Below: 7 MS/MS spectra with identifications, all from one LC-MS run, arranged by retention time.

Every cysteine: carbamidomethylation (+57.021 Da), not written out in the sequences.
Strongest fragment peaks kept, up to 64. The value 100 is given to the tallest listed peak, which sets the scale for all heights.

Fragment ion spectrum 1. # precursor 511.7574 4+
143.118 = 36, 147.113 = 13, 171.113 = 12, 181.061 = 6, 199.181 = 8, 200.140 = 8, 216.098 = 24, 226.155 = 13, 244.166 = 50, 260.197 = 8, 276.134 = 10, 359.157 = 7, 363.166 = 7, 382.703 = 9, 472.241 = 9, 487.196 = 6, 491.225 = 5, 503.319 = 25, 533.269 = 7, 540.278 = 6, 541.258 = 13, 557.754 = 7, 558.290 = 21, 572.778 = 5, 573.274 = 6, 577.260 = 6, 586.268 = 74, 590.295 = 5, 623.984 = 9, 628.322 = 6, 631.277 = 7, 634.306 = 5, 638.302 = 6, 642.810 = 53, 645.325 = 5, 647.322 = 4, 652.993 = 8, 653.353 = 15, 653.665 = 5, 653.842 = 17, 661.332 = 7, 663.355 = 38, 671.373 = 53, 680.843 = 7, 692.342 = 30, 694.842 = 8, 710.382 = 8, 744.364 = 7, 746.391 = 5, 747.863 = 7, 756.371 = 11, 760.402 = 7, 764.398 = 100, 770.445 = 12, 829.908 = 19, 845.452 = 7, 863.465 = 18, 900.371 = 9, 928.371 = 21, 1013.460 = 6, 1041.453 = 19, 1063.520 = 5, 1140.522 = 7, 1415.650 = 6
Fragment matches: 143.118 [a2]; 147.113 [y1]; 171.113 [b2]; 226.155 [y2-H2O]; 244.166 [y2]; 363.166 [internal SQF]; 491.225 [internal SQFQ]; 533.269 [b5]; 541.258 [y4]; 557.754 [y9++]; 577.260 [y10-H2O++]; 586.268 [y10++]; 642.810 [y11++]; 661.332 [b6]; 692.342 [y12++]; 747.863 [y13-NH3++]; 756.371 [y13++]; 760.402 [b7]; 829.908 [y14++]
ID: GISQFQVLGSQSRDCHPK
Confidence: confident, 99%
Chemical formula: C86H138N28O28S
Backbone bonds with an ion: 10 of 17
Source protein: AT-rich interactive domain-containing protein 5B (ARID5B, Q14865)

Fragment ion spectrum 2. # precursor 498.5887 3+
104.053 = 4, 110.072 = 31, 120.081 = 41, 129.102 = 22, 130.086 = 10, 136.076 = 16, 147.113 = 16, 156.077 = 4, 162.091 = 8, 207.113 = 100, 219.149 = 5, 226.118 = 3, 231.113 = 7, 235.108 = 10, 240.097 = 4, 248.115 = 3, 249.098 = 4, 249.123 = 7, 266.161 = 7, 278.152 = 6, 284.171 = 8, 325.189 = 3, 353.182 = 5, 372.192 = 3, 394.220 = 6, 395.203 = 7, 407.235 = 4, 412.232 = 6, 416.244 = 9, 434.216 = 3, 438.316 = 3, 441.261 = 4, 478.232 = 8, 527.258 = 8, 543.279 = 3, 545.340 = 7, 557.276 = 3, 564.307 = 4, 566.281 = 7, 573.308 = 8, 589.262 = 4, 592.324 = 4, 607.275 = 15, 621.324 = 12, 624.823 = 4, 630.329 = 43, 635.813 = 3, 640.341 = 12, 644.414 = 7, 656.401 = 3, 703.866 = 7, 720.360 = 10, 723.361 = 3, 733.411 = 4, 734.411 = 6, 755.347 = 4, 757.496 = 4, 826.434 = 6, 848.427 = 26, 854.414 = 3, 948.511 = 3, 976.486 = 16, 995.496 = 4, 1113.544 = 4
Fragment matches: 110.072 [immonium H]; 120.081 [immonium F]; 129.102 [y1-H2O]; 130.086 [y1-NH3]; 136.076 [immonium Y]; 147.113 [y1]; 207.113 [a2]; 235.108 [b2]; 266.161 [y2-H2O]; 284.171 [y2]; 394.220 [y3-H2O]; 395.203 [y3-NH3]; 412.232 [y3]; 434.216 [internal NYR]; 527.258 [y4]; 564.307 [y9-H2O++]; 573.308 [y9++]; 621.324 [y10-H2O++]; 630.329 [y10++]; 640.341 [y5]; 703.866 [y11++]; 755.347 [b6]; 854.414 [b7]
ID: SFNYRSVLDQHK
Confidence: confident, 99%
Chemical formula: C66H100N20O20
Backbone bonds with an ion: 9 of 11
Source protein: Zinc finger protein 62 homolog (ZFP62, Q8NB50)

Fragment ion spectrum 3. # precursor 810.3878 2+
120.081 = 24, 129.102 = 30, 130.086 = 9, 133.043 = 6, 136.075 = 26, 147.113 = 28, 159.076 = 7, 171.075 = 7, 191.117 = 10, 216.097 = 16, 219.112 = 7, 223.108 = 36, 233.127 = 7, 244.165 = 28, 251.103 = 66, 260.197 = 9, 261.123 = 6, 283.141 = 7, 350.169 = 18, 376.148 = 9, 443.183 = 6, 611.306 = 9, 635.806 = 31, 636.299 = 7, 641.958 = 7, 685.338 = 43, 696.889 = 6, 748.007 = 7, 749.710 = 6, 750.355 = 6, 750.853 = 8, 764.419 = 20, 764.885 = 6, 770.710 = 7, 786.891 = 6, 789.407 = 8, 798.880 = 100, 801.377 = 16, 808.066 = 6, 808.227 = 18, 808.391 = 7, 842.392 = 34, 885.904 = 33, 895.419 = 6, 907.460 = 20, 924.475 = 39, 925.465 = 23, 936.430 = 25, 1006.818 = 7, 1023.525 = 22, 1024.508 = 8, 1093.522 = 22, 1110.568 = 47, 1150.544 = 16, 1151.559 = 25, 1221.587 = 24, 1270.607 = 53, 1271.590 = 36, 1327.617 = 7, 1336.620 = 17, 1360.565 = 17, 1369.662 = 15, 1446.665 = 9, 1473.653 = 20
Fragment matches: 120.081 [immonium F]; 129.102 [y1-H2O]; 130.086 [y1-NH3]; 133.043 [immonium C(cam)]; 136.075 [immonium Y]; 147.113 [y1]; 223.108 [a2]; 251.103 [b2]; 260.197 [y2]; 350.169 [b3]; 635.806 [y11++]; 685.338 [y12++]; 801.377 [parent-H2O++]; 907.460 [y8-NH3]; 924.475 [y8]; 1023.525 [y9]; 1110.568 [y10]; 1270.607 [y11]; 1360.565 [b12]; 1369.662 [y12]; 1473.653 [b13]
ID: SYVCSVCGRGFSLK
Confidence: confident, 99%
Chemical formula: C69H110N20O21S2
Backbone bonds with an ion: 7 of 13
Source protein: Zinc finger protein 337 (ZNF337, Q9Y3M9)

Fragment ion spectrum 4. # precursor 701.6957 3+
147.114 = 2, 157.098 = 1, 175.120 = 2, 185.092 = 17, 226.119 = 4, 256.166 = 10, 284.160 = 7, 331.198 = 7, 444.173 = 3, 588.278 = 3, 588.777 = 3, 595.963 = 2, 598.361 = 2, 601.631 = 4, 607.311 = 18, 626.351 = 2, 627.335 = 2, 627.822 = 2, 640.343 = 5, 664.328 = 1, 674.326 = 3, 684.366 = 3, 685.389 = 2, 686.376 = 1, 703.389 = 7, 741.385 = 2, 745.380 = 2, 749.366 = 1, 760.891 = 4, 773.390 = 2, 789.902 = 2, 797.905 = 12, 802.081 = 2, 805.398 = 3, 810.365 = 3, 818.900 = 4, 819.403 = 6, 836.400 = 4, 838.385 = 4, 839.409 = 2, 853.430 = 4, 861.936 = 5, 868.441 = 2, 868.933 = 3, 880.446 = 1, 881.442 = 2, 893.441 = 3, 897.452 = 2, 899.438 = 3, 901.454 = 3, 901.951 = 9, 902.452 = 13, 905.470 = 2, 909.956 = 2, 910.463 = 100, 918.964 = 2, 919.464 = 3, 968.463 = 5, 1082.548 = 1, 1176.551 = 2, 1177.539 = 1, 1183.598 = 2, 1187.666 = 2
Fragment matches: 157.098 [a2]; 175.120 [y1]; 185.092 [b2]; 226.119 [internal PQ]; 256.166 [a3]; 284.160 [b3]; 607.311 [y15+++]; 626.351 [y5]; 797.905 [y13++]; 853.430 [y14-NH3++]; 861.936 [y14++]; 901.454 [y15-H2O++]; 901.951 [y15-NH3++]; 902.452 [y15-NH3++ isotope]; 910.463 [y15++]
ID: [+42.0106]-AAVPQNNLQEQLERHSAR
Confidence: probable, 90%
Chemical formula: C87H143N31O30
Backbone bonds with an ion: 6 of 17
Source protein: RecQ-like DNA helicase BLM (BLM, P54132)

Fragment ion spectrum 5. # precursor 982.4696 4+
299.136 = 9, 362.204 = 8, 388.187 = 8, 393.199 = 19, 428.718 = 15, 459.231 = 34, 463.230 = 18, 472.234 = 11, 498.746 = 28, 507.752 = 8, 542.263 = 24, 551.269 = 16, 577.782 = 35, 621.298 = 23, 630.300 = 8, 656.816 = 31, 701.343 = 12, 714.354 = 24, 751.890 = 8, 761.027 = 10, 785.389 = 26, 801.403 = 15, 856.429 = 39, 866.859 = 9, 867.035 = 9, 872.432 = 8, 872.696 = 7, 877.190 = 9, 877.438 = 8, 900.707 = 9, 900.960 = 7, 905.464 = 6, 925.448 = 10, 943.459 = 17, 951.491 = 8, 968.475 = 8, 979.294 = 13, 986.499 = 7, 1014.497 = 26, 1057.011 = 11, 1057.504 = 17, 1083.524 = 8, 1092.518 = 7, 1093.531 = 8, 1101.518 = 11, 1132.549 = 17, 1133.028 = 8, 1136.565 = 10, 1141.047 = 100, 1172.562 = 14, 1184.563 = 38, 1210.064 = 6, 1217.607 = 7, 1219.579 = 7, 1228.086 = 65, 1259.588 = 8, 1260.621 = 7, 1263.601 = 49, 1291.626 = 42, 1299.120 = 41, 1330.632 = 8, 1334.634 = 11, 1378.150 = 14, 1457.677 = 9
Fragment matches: 393.199 [b8++]; 428.718 [b9++]; 459.231 [b4]; 463.230 [b10-H2O++]; 472.234 [b10++]; 498.746 [b11-H2O++]; 507.752 [b11++]; 542.263 [b12-H2O++]; 551.269 [b12++]; 577.782 [b13-H2O++]; 621.298 [b14-H2O++]; 630.300 [b14++]; 656.816 [b15-H2O++]; 701.343 [b16++]; 714.354 [b7]; 761.027 [y21+++]; 785.389 [b8]; 856.429 [b9]; 925.448 [b10-H2O]; 943.459 [b10]; 986.499 [a11]; 1014.497 [b11]; 1057.011 [y19++]; 1057.504 [y19++ isotope]; 1083.524 [b12-H2O]; 1092.518 [y20++]; 1101.518 [b12]; 1141.047 [y21++]; 1172.562 [b13]; 1184.563 [y22++]; 1219.579 [y23-NH3++]; 1228.086 [y23++]; 1259.588 [b14]; 1263.601 [y24++]; 1299.120 [y25++]; 1330.632 [b15]; 1334.634 [y26++]; 1378.150 [y27++]
ID: [+43.0058]-RSTAPSAAASASASAAASSPAGGGAEALELLEHCGVCRER
Confidence: probable, 90%
Chemical formula: C157H260N54O60S2
Backbone bonds with an ion: 16 of 39
Source protein: Transcription intermediary factor 1-beta (TRIM28, Q13263)

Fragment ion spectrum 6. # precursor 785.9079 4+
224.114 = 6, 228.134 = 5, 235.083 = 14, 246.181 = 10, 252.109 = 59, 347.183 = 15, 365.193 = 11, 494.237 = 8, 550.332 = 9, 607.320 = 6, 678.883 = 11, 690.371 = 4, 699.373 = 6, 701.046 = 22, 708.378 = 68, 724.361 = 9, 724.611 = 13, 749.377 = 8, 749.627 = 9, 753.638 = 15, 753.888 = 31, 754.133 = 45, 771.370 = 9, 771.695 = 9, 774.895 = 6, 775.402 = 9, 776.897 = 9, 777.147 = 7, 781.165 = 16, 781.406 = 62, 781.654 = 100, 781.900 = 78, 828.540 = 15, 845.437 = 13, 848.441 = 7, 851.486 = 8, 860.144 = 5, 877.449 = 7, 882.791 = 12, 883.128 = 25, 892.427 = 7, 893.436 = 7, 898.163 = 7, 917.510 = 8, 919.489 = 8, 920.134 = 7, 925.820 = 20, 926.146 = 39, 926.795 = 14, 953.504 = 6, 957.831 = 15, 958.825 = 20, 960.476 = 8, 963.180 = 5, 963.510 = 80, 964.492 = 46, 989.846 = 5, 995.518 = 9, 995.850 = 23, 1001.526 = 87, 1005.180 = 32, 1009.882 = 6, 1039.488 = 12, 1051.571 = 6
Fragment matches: 224.114 [a2]; 228.134 [internal NL]; 235.083 [b2-NH3]; 246.181 [y2]; 252.109 [b2]; 347.183 [b3-H2O]; 365.193 [b3]; 494.237 [b4]; 550.332 [y9++]; 607.320 [b5]; 678.883 [y11++]; 701.046 [y17+++]; 771.370 [b13++]; 781.406 [parent-NH3++++]; 781.654 [parent-NH3++++ isotope]; 781.900 [parent-NH3++++ 2nd isotope]; 828.540 [y7]; 882.791 [y22+++]; 883.128 [y22+++ isotope]; 892.427 [b15++]; 925.820 [y23+++]; 926.146 [y23+++ isotope]; 963.510 [y24+++]; 1001.526 [y25+++]; 1039.488 [b9]
ID: HNLELTMAEMRQSLEQERDRLIAEVK picked at isotope +1
Confidence: probable, 90%
Chemical formula: C131H223N41O44S2
Backbone bonds with an ion: 11 of 25
Source protein: MYND-type zinc finger-containing chromatin reader ZMYND8 (ZMYND8, Q9ULU4)

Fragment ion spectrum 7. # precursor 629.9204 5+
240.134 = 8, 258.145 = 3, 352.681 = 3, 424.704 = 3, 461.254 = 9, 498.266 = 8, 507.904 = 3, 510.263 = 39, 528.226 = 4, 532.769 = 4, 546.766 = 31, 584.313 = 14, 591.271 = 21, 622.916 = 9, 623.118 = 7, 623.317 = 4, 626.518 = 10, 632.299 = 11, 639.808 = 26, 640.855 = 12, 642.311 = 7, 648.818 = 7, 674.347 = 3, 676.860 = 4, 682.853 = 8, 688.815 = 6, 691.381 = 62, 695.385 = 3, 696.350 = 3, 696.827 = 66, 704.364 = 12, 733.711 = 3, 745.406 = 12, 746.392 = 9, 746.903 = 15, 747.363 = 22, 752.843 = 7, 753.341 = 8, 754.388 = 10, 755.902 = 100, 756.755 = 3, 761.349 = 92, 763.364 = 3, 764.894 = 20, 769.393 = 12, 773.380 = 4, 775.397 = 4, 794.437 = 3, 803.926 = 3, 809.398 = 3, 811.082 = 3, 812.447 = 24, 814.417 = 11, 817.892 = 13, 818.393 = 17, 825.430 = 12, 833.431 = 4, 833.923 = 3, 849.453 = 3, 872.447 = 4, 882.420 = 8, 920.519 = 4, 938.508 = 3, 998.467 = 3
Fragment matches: 258.145 [y2-H2O]; 352.681 [y6++]; 424.704 [b6++]; 461.254 [y12+++]; 507.904 [b11+++]; 546.766 [b8++]; 584.313 [y10++]; 591.271 [y5]; 639.808 [b9++]; 640.855 [y11++]; 691.381 [y12++]; 696.827 [b10++]; 704.364 [y6]; 746.903 [y13-H2O++]; 752.843 [b11-NH3++]; 753.341 [b11-NH3++ isotope]; 755.902 [y13++]; 761.349 [b11++]; 803.926 [y14-NH3++]; 812.447 [y14++]; 814.417 [b19+++]; 817.892 [b12++]; 818.393 [b12++ isotope]; 882.420 [b13++]
ID: RDEQYRIMWNELETLVRAHINNSEK picked at isotope +1
Confidence: probable, 90%
Chemical formula: C135H214N42O43S
Backbone bonds with an ion: 11 of 24
Source protein: Integrator complex subunit 13 (INTS13, Q9NVM9)

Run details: Sampled organism(s): Homo sapiens. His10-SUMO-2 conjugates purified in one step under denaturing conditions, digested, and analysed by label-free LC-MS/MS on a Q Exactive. Experimental condition: strain: U2OS; treatment: untreated; time: 0 h; extract: His10-SUMO-2 conjugate purification (denaturing). Digestion: trypsin. Fragmentation: HCD.